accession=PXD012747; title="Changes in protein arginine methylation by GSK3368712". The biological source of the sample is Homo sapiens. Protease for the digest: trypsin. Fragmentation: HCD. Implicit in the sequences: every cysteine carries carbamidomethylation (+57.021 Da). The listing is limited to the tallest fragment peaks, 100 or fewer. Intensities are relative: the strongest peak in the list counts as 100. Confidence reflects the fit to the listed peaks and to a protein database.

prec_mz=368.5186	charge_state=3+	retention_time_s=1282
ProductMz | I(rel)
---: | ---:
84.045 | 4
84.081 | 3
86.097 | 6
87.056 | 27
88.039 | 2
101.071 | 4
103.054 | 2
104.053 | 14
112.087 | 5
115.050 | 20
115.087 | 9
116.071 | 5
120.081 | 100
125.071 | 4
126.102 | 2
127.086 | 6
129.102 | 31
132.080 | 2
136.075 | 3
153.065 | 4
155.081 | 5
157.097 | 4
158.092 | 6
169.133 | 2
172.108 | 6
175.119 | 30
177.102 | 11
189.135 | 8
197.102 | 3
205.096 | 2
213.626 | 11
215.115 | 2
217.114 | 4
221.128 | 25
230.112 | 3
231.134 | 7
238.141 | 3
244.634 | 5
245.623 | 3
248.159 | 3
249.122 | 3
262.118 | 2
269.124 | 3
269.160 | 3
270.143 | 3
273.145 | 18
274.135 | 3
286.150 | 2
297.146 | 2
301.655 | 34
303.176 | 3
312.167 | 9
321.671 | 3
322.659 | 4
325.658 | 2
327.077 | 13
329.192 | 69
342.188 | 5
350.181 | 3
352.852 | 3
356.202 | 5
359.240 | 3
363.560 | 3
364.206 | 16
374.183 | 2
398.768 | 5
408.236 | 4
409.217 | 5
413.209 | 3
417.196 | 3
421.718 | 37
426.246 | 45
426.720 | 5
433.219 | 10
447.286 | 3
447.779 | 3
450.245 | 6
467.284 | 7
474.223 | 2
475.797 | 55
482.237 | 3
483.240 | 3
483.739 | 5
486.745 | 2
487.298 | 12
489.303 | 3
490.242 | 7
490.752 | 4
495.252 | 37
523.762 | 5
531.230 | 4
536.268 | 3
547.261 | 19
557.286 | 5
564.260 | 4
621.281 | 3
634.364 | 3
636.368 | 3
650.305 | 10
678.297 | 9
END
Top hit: GGFDR[Methyl]MPPGR
Conf.: almost certain, 99%
Competing matches: -
Modified residues: methylation on R5; Formula: C47H74N16O13S; Explained intensity: 57%; Cleavages seen: 8 of 9; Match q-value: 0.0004; Protein match: Heterogeneous nuclear ribonucleoprotein K (HNRNPK, P61978); Location: 259-268; Measured neutral mass: 1102.534 Da
Annotation:
87.056 a2
88.039 imm. D
104.053 imm. M
112.087 imm. R-NH3
115.050 b2
120.081 imm. F
127.086 internal PG-CO
155.081 internal PG
158.092 y1-NH3
175.119 y1
177.102 internal GF-CO
205.096 internal GF
213.626 y4++
215.115 y2-NH3
262.118 b3
274.135 b5++
286.150 internal DR[Methyl]
312.167 y3-NH3
329.192 y3
364.206 y6++
408.236 y4-H2O
409.217 y4-NH3
413.209 y7-NH3++
421.718 y7++
426.246 y4
433.219 internal FDR[Methyl]
490.242 internal GFDR[Methyl]
495.252 y8++
523.762 y9++
547.261 b5
557.286 y5
564.260 internal FDR[Methyl]M
650.305 a6
678.297 b6